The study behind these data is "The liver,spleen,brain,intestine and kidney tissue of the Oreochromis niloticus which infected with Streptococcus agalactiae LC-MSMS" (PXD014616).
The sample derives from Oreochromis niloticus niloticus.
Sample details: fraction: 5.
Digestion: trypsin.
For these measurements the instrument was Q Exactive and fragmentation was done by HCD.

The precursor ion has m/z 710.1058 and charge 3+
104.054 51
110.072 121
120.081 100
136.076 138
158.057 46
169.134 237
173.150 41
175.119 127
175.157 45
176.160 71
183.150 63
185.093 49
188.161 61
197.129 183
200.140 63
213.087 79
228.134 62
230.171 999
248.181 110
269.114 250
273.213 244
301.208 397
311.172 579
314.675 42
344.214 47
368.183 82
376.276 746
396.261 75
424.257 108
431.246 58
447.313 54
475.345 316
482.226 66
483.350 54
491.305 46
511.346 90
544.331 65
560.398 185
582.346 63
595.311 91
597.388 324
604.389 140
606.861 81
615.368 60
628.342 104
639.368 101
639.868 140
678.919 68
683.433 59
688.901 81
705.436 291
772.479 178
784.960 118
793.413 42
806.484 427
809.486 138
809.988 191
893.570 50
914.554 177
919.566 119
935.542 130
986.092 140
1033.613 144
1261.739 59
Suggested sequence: (+229.16)-APLPLK(+229.16)DYPDLAK(+229.16) [0.99]
Mods: a TMT 6/10/11-plex tag on the N-terminus, a TMT 6/10/11-plex tag on K6 and a TMT 6/10/11-plex tag on K13; Elemental formula: C92[13C]12H169N18[15N]3O25; Calculated mass: 2127.2912 Da; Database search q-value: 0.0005; Precursor neutral mass: 2127.296 Da; Order taken from the database: P2-L3, P4-D7, P9-D10
Assignments:
104.054 51 unassigned
110.072 121 unassigned
120.081 100 unassigned
136.076 138 immonium Y
158.057 46 unassigned
169.134 237 unassigned
173.150 41 unassigned
175.119 127 unassigned
175.157 45 unassigned
176.160 71 unassigned
183.150 63 unassigned
185.093 49 unassigned
188.161 61 unassigned
197.129 183 unassigned
200.140 63 unassigned
213.087 79 unassigned
228.134 62 unassigned
230.171 999 whole tag
248.181 110 unassigned
269.114 250 unassigned
273.213 244 a1
301.208 397 b1
311.172 579 unassigned
314.675 42 unassigned
344.214 47 unassigned
368.183 82 unassigned
376.276 746 y1
396.261 75 unassigned
424.257 108 unassigned
431.246 58 unassigned
447.313 54 y2
475.345 316 unassigned
482.226 66 unassigned
483.350 54 a3
491.305 46 unassigned
511.346 90 b3
544.331 65 unassigned
560.398 185 y3
582.346 63 unassigned
595.311 91 unassigned
597.388 324 b7²⁺
604.389 140 unassigned
606.861 81 unassigned
615.368 60 unassigned
628.342 104 unassigned
639.368 101 unassigned
639.868 140 unassigned
678.919 68 b8²⁺
683.433 59 internal PLK(+229.16)D
688.901 81 unassigned
705.436 291 unassigned
772.479 178 y5
784.960 118 b10²⁺
793.413 42 unassigned
806.484 427 unassigned
809.486 138 y10²⁺
809.988 191 y10²⁺ iso1
893.570 50 internal PLPLK(+229.16)D
914.554 177 y12²⁺
919.566 119 unassigned
935.542 130 y6
986.092 140 unassigned
1033.613 144 unassigned
1261.739 59 unassigned